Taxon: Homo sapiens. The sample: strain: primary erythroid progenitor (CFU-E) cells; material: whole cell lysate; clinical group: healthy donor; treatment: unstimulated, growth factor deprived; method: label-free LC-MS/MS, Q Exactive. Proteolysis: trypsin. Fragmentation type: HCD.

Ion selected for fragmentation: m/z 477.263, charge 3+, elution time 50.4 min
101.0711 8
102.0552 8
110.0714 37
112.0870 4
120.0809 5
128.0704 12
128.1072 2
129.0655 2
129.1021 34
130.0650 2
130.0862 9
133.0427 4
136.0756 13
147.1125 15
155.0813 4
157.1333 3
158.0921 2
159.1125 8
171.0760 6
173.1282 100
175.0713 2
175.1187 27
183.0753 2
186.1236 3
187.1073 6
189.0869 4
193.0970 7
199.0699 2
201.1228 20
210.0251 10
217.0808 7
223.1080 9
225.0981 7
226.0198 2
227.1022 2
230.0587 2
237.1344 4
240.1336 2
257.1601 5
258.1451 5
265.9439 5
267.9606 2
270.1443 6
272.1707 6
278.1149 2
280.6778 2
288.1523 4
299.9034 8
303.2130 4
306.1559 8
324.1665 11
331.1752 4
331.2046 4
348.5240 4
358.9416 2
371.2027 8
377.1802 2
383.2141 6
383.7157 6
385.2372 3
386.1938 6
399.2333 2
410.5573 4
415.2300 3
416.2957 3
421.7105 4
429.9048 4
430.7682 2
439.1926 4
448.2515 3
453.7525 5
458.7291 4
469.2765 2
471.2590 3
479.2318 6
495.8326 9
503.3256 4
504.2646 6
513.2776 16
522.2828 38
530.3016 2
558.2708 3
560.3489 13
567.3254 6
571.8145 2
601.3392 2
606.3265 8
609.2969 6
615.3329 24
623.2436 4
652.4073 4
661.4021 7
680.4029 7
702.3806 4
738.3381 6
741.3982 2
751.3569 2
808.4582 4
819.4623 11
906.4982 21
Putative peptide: SLSVHSGTTGSLKR
Conf.: almost certain
Chemical formula: C59H104N20O21; Matched intensity: 55%; Protein's organism: Homo sapiens
Matched peaks: 110.0714 immonium H, 112.0870 immonium R-NH3, 158.0921 y1-NH3, 159.1125 int SV-CO, 173.1282 a2, 175.1187 y1, 187.1073 int SV, 201.1228 b2, 225.0981 int HS, 237.1344 int VH, 240.1336 int GSL-H2O, 258.1451 int GSL, 270.1443 b3-H2O, 280.6778 y5²⁺, 288.1523 b3, 303.2130 y2, 306.1559 b6²⁺, 324.1665 int SVH, 331.2046 y6²⁺, 410.5573 y12³⁺, 416.2957 y3, 448.2515 y13³⁺, 453.7525 y9²⁺, 471.2590 parent-H2O³⁺, 503.3256 y4, 513.2776 y10-H2O²⁺, 522.2828 y10²⁺, 560.3489 y5, 571.8145 y11²⁺, 606.3265 y12-H2O²⁺, 615.3329 y12²⁺, 661.4021 y6, 819.4623 y8, 906.4982 y9